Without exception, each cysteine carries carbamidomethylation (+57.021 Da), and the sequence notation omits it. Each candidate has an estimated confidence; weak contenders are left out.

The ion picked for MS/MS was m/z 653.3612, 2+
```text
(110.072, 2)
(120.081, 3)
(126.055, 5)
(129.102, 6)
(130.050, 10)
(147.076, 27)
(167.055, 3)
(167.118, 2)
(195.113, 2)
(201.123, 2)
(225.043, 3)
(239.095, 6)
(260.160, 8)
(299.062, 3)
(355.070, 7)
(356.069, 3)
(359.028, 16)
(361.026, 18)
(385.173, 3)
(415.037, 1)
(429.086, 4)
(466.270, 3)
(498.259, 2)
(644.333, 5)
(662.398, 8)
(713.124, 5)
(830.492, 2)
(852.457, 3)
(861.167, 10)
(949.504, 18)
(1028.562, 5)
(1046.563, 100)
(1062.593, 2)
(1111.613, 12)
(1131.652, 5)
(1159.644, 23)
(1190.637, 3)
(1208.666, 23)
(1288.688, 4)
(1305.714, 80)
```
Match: PPPRTLPATDLQ (99%)
Theoretical neutral mass: 1304.7089 Da; Precursor error: -0.8 ppm; Bonds covered: 7 of 11; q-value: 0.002; Protein match: N-acetylmuramoyl-L-alanine amidase (PGLYRP2, Q96PD5); Position in protein: 565-576; Observed mass: 1304.708 Da; Order not shown by the fragments: P3-L6, P7-A8
Ion assignments:
| m/z | ion |
|---|---|
| 130.05 | y1-NH3 |
| 147.08 | y1 |
| 167.12 | a2 |
| 195.11 | b2 |
| 260.16 | y2 |
| 385.17 | internal-PATD |
| 466.27 | b9^2+ |
| 498.26 | internal-PATDL |
| 644.33 | y6 |
| 662.40 | b6 |
| 830.49 | b8 |
| 1028.56 | b10-H2O |
| 1046.56 | b10 |
| 1111.61 | y10 |
| 1131.65 | a11 |
| 1159.64 | b11 |
| 1190.64 | y11-H2O |
| 1208.67 | y11 |
| 1305.71 | prec |

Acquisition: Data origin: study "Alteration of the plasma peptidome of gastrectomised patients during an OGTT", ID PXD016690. Sample organism: Homo sapiens. Sample conditions: material: blood plasma; extract: acetonitrile precipitation and HLB solid-phase extraction (peptides). These are peptides measured without any protease digest. Acquired on Q Exactive.